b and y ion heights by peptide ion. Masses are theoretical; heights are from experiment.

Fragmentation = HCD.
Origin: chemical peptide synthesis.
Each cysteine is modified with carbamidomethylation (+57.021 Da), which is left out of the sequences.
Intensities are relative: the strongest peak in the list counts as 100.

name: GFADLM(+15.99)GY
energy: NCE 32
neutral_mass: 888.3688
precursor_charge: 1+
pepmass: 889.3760
productMz: [182.081, 205.097, 239.103, 276.134, 386.138, 391.161, 499.222, 504.245, 651.281, 708.302]
h: [3, 42, 9, 24, 100, 53, 18, 37, 11, 4]
assignment: ["y1", "b2", "y2", "b3", "y3", "b4", "y4", "b5", "b6", "b7"]

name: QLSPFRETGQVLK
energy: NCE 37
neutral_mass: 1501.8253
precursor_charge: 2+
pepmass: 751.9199
productMz: [147.113, 242.150, 260.197, 329.182, 359.265, 508.762, 544.345, 572.791, 573.303, 631.349, 645.393, 729.404, 774.436, 959.495, 1016.516, 1144.575, 1174.658, 1243.643, 1261.690, 1356.727, 1374.774]
h: [100, 40, 69, 23, 13, 12, 5, 9, 7, 6, 5, 7, 6, 5, 27, 80, 30, 41, 38, 12, 9]
assignment: ["y1", "b2", "y2", "b3", "y3", "b9²⁺", "y5", "b10²⁺", "b5", "y11²⁺", "y6", "b6", "y7", "b8", "b9", "b10", "y10", "b11", "y11", "b12", "y12"]

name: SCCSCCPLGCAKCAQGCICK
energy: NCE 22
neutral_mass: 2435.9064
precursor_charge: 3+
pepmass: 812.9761
productMz: [248.070, 307.143, 408.101, 495.133, 562.754, 598.273, 637.280, 655.163, 678.288, 706.799, 763.341, 765.338, 801.276, 811.867, 815.194, 836.375, 891.882, 900.824, 971.898, 996.406, 1015.414, 1025.331, 1095.429, 1124.501, 1242.383]
h: [28, 3, 9, 3, 3, 5, 4, 3, 4, 20, 2, 3, 2, 44, 4, 2, 28, 2, 25, 4, 56, 3, 100, 1, 2]
assignment: ["b2", "y2", "b3", "b4", "y9²⁺", "y10²⁺", "y5", "b5", "y11²⁺", "y12²⁺", "y13²⁺", "y6", "b13²⁺", "y14²⁺", "b6", "y7", "y15²⁺", "b15²⁺", "y16²⁺", "y8", "y17²⁺", "b8", "y18²⁺", "y9", "b10"]

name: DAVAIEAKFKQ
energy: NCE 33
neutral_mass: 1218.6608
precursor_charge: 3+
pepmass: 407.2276
productMz: [147.076, 187.071, 275.171, 286.140, 311.190, 357.177, 375.711, 422.240, 432.253, 467.771, 517.306, 550.335, 621.372, 750.414, 863.499, 934.536]
h: [73, 100, 33, 12, 9, 3, 21, 36, 52, 48, 12, 24, 55, 85, 18, 12]
assignment: ["y1", "b2", "y2", "b3", "y5²⁺", "b4", "y6²⁺", "y3", "y7²⁺", "y8²⁺", "y9²⁺", "y4", "y5", "y6", "y7", "y8"]

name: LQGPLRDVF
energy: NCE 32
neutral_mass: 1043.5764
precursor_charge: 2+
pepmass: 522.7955
productMz: [166.086, 242.150, 299.171, 373.713, 390.722, 466.253, 536.283, 649.367, 746.420, 780.436, 803.441, 879.505, 931.500]
h: [8, 17, 3, 2, 2, 1, 3, 2, 12, 5, 100, 3, 6]
assignment: ["y1", "b2", "b3", "y6²⁺", "b7²⁺", "y8²⁺", "y4", "y5", "y6", "b7", "y7", "b8", "y8"]